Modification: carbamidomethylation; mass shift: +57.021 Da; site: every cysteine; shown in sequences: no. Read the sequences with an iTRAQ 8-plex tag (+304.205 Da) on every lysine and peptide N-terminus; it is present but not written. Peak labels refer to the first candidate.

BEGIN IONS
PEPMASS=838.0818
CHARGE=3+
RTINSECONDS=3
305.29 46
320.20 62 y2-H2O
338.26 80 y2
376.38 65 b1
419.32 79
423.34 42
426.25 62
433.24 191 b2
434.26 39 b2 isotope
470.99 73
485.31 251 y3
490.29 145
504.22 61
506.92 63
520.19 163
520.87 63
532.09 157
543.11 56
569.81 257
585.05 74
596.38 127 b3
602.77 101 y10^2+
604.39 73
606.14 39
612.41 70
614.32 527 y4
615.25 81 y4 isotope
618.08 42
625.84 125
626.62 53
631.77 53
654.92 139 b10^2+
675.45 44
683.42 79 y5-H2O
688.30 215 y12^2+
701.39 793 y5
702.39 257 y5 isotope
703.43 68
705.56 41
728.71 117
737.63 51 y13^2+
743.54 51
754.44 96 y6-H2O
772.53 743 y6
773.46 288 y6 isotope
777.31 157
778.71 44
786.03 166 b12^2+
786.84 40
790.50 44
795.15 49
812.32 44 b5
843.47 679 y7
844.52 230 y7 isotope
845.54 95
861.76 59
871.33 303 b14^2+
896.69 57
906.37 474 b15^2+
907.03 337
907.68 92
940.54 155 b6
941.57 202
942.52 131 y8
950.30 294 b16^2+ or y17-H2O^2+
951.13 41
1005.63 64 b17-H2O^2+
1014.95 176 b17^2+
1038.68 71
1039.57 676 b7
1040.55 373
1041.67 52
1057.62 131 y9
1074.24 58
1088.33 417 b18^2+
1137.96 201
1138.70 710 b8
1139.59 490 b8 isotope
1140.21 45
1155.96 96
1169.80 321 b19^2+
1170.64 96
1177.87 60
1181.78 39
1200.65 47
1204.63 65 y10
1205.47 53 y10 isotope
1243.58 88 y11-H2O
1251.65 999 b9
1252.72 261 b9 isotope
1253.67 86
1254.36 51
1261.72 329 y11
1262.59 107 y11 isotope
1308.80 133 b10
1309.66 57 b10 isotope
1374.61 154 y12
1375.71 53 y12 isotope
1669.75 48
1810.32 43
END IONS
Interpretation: AGYTDQVVIGM(+15.99)DVAASEFYR
ID confidence: high
Other contenders: -
Formula: C104[13C]7H170N27[15N]O36S | Calculated monoisotopic mass: 2511.2258 Da | Precursor error: -0.9 ppm | Matched intensity: 72% | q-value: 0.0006 | Stretches of unproven order: T4-D5

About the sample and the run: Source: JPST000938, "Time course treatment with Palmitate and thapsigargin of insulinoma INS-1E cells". The sample was taken from Rattus rattus. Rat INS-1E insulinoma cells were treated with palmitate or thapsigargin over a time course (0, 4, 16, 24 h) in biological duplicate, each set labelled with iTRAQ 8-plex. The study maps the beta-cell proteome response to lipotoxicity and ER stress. Sample details: material: INS-1E insulinoma cells; strain: INS-1E. The proteins had been digested by trypsin. Fragmentation: CID; instrument: LTQ Orbitrap Velos. MS2 resolution: low (0.5 m/z tolerance).